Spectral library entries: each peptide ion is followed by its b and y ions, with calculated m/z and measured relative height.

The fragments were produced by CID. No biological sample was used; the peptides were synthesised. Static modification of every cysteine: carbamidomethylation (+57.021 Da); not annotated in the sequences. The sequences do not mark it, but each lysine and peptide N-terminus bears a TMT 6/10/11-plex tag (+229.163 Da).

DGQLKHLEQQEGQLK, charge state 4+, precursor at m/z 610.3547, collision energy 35
345.197 / 0.030 [b1]
376.276 / 0.260 [y1]
379.898 / 0.050 [b6^3+]
417.592 / 0.050 [b7^3+]
460.606 / 0.140 [b8^3+]
466.274 / 0.010 [y6^2+]
489.360 / 0.260 [y2]
500.813 / 0.120 [b5^2+]
503.293 / 0.210 [b9^3+]
530.277 / 0.030 [b3]
545.979 / 0.410 [b10^3+]
569.343 / 0.170 [b6^2+]
588.993 / 1.000 [b11^3+]
594.825 / 0.040 [y8^2+]
599.353 / 0.030 [y11^3+]
617.418 / 0.040 [y3]
625.885 / 0.070 [b7^2+]
651.367 / 0.670 [y9^2+]
674.440 / 0.250 [y4]
679.733 / 0.030 [y13^3+]
688.381 / 0.230 [b14^3+]
690.406 / 0.230 [b8^2+]
698.741 / 0.050 [y14^3+]
719.896 / 0.020 [y10^2+]
754.435 / 0.090 [b9^2+]
803.482 / 0.100 [y5]
818.465 / 0.090 [b10^2+]
882.986 / 0.090 [b11^2+]
911.497 / 0.080 [b12^2+]
931.541 / 0.020 [y6]
975.526 / 0.040 [b13^2+]

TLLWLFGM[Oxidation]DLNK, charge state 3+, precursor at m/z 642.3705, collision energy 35
302.205 / 0.015 [y3^2+]
331.218 / 0.030 [b1]
359.718 / 0.045 [y4^2+]
376.276 / 0.485 [y1]
433.236 / 0.136 [y5^2+]
444.302 / 0.091 [b2]
461.747 / 0.151 [y6^2+]
490.319 / 1.000 [y2]
535.281 / 0.364 [y7^2+]
557.386 / 0.303 [b3]
591.823 / 0.167 [y8^2+]
603.403 / 0.258 [y3]
684.863 / 0.030 [y9^2+]
718.430 / 0.773 [y4]
741.405 / 0.015 [y10^2+]
743.465 / 0.333 [b4]
856.549 / 0.485 [b5]
865.465 / 0.045 [y5]
922.487 / 0.106 [y6]
1003.618 / 0.409 [b6]
1060.639 / 0.076 [b7]
1069.555 / 0.030 [y7]
1207.675 / 0.015 [b8]
1322.702 / 0.061 [b9]

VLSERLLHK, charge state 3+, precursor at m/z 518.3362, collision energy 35
188.642 / 0.024 [y1^2+]
257.171 / 0.262 [y2^2+]
313.713 / 0.095 [y3^2+]
329.239 / 0.143 [b1]
370.255 / 0.095 [y4^2+]
376.276 / 1.000 [y1]
407.753 / 0.571 [b5^2+]
442.323 / 0.143 [b2]
448.306 / 0.714 [y5^2+]
464.295 / 0.167 [b6^2+]
513.335 / 0.452 [y2]
520.837 / 0.024 [b7^2+]
529.355 / 0.167 [b3]
556.343 / 0.119 [y7^2+]
589.366 / 0.929 [b8^2+]
612.885 / 0.381 [y8^2+]
626.419 / 0.167 [y3]
658.397 / 0.333 [b4]
739.503 / 0.214 [y4]
814.498 / 0.024 [b5]
1024.646 / 0.048 [y6]

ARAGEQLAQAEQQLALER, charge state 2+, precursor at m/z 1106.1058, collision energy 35
417.246 / 0.042 [y3]
457.308 / 0.115 [b2]
488.283 / 0.083 [y4]
528.346 / 0.042 [b3]
529.285 / 0.031 [y9^2+]
577.828 / 0.125 [b9^2+]
585.367 / 0.104 [b4]
601.367 / 0.083 [y5]
613.346 / 0.073 [b10^2+]
677.867 / 0.167 [b11^2+]
685.375 / 0.010 [y12^2+]
714.410 / 0.531 [b5]
729.425 / 0.083 [y6]
741.897 / 0.365 [b12^2+]
749.405 / 0.010 [y13^2+]
805.926 / 1.000 [b13^2+]
813.926 / 0.010 [y14^2+]
842.468 / 0.156 [b6]
857.484 / 0.667 [y7]
862.468 / 0.562 [b14^2+]
897.987 / 0.740 [b15^2+]
954.529 / 0.229 [b16^2+]
955.552 / 0.271 [b7]
986.527 / 0.156 [y8]
1019.050 / 0.604 [b17^2+]
1026.589 / 0.271 [b8]
1057.564 / 0.219 [y9]
1154.648 / 0.219 [b9]
1185.622 / 0.125 [y10]
1225.685 / 0.198 [b10]
1256.659 / 0.260 [y11]
1354.728 / 0.812 [b11]
1369.743 / 0.177 [y12]
1482.786 / 0.156 [b12]
1497.802 / 0.490 [y13]
1610.845 / 0.125 [b13]
1626.845 / 0.042 [y14]
1683.866 / 0.146 [y15]
1723.929 / 0.104 [b14]
1754.903 / 0.219 [y16]
1794.966 / 0.083 [b15]
1908.050 / 0.073 [b16]